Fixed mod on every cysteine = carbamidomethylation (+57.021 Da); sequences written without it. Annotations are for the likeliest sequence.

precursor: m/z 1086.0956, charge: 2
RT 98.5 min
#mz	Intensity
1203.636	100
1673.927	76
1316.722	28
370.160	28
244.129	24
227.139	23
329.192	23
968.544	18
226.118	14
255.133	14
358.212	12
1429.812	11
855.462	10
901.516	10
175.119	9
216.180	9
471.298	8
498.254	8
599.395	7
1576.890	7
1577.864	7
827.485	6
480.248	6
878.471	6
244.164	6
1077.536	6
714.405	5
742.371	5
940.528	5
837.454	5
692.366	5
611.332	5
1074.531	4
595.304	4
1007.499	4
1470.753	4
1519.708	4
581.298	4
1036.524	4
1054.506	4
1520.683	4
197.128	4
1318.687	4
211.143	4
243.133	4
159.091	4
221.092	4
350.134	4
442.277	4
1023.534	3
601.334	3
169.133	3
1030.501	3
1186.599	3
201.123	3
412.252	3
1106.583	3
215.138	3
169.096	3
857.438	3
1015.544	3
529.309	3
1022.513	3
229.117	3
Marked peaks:
175.12 → y1 +R
329.19 → y3 +PG
442.28 → y4 +I
529.31 → y5 +S
692.37 → y6 +Y
878.47 → y8 +SV
1106.58 → y10 +VE
1203.64 → y11 +P
1316.72 → y12 +L
1429.81 → y13 +L
1576.89 → y14 +F
1673.93 → y15 +P
837.45 → y15²⁺
901.52 → y16²⁺ +K
255.13 → b2 +(+26.02)-DL
370.16 → b3 +D
498.25 → b4 +K
595.30 → b5 +P
742.37 → b6 +F
855.46 → b7 +L
968.54 → b8 +L
1186.60 → y11-NH3
480.25 → b4-H2O
227.14 → a2
169.13 → internal-PV-CO
197.13 → internal-PV
201.12 → internal-SI
211.14 → internal-LP
229.12 → internal-LD
244.13 → internal-DK
358.21 → internal-PFL
471.30 → internal-PFLL
Best candidate: (+26.02)-DLDKPFLLPVESVYSIPGR (probable, 85%)
Modifications: an acetaldehyde adduct on the N-terminus; Calculated mass: 2170.1674 Da; Backbone bonds with an ion: 14 of 18; From protein: Elongation factor Tu, mitochondrial (Tufm, Q8BFR5); Residues: 253-271; Protein's organism: Mus musculus

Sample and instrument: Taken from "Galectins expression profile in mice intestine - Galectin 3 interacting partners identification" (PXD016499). The sample material stems from Mus musculus. Conditions of this sample: strain: C57BL/6; material: jejunum enterocytes. The protein sample was treated with trypsin for digestion. Spectra were acquired by HCD fragmentation.